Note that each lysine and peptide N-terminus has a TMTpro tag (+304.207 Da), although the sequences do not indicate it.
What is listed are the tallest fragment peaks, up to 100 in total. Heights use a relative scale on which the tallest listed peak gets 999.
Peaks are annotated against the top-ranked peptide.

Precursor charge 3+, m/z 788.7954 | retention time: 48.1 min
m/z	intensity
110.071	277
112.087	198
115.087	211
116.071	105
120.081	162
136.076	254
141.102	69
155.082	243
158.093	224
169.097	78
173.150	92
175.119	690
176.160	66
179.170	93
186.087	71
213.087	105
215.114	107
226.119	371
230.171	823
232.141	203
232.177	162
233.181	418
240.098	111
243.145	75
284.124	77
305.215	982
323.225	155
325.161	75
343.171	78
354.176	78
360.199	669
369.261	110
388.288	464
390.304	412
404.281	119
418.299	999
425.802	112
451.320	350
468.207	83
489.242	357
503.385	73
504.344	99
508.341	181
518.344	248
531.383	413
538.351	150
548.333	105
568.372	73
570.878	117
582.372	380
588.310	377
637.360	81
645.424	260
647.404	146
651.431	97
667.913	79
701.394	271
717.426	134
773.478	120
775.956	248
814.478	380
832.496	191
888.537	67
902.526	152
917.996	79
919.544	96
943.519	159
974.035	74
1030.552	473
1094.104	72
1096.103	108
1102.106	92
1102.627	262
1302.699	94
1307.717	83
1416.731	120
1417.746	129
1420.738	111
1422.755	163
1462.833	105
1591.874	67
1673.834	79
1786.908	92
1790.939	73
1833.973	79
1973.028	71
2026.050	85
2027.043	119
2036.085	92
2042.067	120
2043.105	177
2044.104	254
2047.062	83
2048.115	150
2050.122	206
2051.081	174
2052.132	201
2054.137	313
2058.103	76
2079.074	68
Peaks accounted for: y1 +R 175.119, y2 +G 232.141, y3 +Q 360.199, y4 +E 489.242, y5 +V 588.310, y6 +L 701.394, y7 +L 814.478, y8 +E 943.519, y9 +S 1030.552, y14²⁺ 974.035, b1 +L 418.299, b2 +L 531.383, b3 +N 645.424, b4 +Q 773.478, b5 +E 902.526, b6²⁺ +K 667.913, b8²⁺ +SE 775.956, b9²⁺ +L 832.496, y1-NH3 158.093, y2-NH3 215.114, y3-NH3 343.171, a1 390.304, a2 503.385, Imm-R-NH3 112.087, tag ion 305.215
Rank 1: LLNQEKSELLVEQGR
Confidence: confident, 99%
Also possible: none close
Calculated monoisotopic mass: 2363.3670 Da | Matched intensity: 42% | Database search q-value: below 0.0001 | Protein: DNA repair protein RAD50 (RAD50, Q92878) | Residues: 338-352 | Species: Homo sapiens | Observed mass: 2363.364 Da

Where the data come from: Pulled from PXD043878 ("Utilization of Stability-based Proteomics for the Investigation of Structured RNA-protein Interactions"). This one is from Homo sapiens. Experimental condition: strain: LNCaP; material: nuclear lysate. The digest was prepared with trypsin. How were the spectra acquired? On Orbitrap Exploris 480, using HCD.